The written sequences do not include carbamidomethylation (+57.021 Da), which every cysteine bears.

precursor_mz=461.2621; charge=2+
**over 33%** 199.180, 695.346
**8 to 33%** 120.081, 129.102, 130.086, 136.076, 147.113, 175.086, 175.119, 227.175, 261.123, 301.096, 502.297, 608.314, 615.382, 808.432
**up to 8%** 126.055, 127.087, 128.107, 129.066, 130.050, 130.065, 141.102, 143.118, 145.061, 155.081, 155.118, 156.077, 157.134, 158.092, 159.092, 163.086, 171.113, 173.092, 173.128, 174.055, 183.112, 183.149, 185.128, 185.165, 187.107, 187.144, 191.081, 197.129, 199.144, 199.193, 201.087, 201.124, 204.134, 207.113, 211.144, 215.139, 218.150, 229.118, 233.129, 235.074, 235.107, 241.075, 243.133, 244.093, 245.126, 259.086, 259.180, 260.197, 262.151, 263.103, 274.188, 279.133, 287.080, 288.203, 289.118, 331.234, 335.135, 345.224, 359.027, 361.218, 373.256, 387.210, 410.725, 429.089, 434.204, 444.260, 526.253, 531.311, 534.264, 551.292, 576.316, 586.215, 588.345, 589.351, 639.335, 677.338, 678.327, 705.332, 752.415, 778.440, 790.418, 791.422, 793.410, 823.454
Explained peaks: 175.119 = y1, 262.151 = y2, 361.218 = y3, 551.292 = y4, 608.314 = y5, 695.346 = y6, 808.432 = y7, 227.175 = b2, 158.092 = y1-NH3, 245.126 = y2-NH3, 534.264 = y4-NH3, 677.338 = y6-H2O, 678.327 = y6-NH3, 790.418 = y7-H2O, 199.180 = a2, 335.135 = internal SGW(kyn), 434.204 = internal SGW(kyn)V, 159.092 = imm. W
Call: LISGW(kyn)VSR (fairly confident, 90%)
Elemental formula: C41H68N12O12 | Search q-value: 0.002 | Source protein: Exportin-1 (XPO1, O14980) | Protein's organism: Homo sapiens | Order not shown by the fragments: none

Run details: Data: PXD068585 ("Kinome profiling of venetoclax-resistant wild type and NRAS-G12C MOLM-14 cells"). The sample was sourced from Homo sapiens. Digestion was done with trypsin. The instrument in this experiment was Q Exactive HF; ions were fragmented by HCD.